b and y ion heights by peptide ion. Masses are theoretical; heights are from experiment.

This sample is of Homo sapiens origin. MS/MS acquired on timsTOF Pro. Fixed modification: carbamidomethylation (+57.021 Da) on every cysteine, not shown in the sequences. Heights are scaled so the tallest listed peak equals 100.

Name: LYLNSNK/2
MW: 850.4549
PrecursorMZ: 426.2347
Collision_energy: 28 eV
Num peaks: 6
261.156 87 y2
277.155 73 b2
348.188 100 y3
462.231 74 y4
575.315 100 y5
738.378 37 y6

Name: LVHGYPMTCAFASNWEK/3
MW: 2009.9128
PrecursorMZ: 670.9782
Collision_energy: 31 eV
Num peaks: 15
441.211 79 y7(2+)
530.241 52 b9(2+)
565.760 62 b10(2+)
570.303 60 b5
576.278 39 y4
663.310 84 y5
667.356 36 b6
734.347 100 y6
798.397 41 b7
881.415 40 y7
899.444 87 b8
952.452 83 y8
1059.475 25 b9
1112.483 31 y9
1130.512 46 b10

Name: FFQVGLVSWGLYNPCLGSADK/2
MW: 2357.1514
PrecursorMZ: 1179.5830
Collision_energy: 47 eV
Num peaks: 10
522.271 96 b4
692.377 43 b6
791.445 65 b7
847.398 68 y8
961.441 55 y9
1124.504 53 y10
1237.588 9 y11
1294.610 100 y12
1567.721 96 y14
1666.789 91 y15

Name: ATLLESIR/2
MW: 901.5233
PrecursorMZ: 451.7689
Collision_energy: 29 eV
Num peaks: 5
375.235 50 y3
504.278 100 y4
617.362 88 y5
730.446 100 y6
831.493 61 y7

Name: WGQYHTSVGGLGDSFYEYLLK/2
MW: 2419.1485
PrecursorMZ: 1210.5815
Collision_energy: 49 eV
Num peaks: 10
373.281 36 y3
665.387 5 y5
672.289 44 b5
773.337 38 b6
828.450 30 y6
860.369 36 b7
1016.458 26 b9
1186.564 100 b11
1358.612 37 b13
1461.726 20 y13

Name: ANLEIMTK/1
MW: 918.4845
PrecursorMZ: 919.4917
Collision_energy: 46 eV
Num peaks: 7
379.201 63 y3
428.214 83 b4
541.298 100 b5
621.328 67 y5
672.339 51 b6
734.412 63 y6
773.386 55 b7

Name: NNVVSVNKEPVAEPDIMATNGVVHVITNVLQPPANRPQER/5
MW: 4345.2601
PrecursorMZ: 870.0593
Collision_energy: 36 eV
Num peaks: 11
328.162 43 b3
492.759 50 b9(2+)
514.262 76 b5
529.273 43 y4
870.454 87 y7
916.510 100 y16(2+)
954.480 51 b18(2+)
1034.574 51 y18(2+)
1220.164 79 y22(2+)
1251.669 7 b12
1377.745 45 y25(2+)

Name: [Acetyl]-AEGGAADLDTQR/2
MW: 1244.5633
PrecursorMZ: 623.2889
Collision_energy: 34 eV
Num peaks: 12
243.098 63 b2
300.119 76 b3
357.140 100 b4
404.225 73 y3
428.178 53 b5
519.252 65 y4
632.336 81 y5
747.363 86 y6
818.400 58 y7
889.437 45 y8
946.459 37 y9
1003.480 69 y10

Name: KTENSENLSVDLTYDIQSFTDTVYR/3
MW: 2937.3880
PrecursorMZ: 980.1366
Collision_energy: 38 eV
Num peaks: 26
437.251 64 y3
538.298 79 y4
609.286 75 b11(2+)
653.325 93 y5
716.352 72 b13(2+)
754.357 58 y12(2+)
754.373 47 y6
803.353 71 b7
855.397 61 b15(2+)
861.423 52 y14(2+)
901.441 45 y7
911.939 61 b16(2+)
916.437 100 b8
968.470 74 y16(2+)
975.968 82 b17(2+)
988.473 66 y8
1019.484 35 b18(2+)
1093.018 55 b19(2+)
1102.537 64 b10
1116.532 40 y9
1217.564 31 b11
1233.587 72 y21(2+)
1251.580 47 b22(2+)
1301.114 61 b23(2+)
1330.649 48 b12
1344.643 34 y11

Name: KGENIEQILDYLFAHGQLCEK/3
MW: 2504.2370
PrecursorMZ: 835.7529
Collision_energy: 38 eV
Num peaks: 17
315.166 52 b3
436.186 49 y3
471.727 100 y8(2+)
542.293 53 b5
545.261 6 y9(2+)
549.270 14 y4
671.336 61 b6
734.350 30 y6
797.390 69 y13(2+)
799.394 50 b7
871.409 83 y7
912.479 38 b8
942.446 44 y8
1089.515 47 y9
1096.046 30 y18(2+)
1140.589 41 b10
1634.842 48 b14

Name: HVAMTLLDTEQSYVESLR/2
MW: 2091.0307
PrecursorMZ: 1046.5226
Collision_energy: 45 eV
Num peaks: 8
439.212 73 b4
766.409 77 y6
853.441 100 y7
881.455 51 b8
981.500 76 y8
1211.590 56 y10
1326.636 94 b12
1439.701 99 y12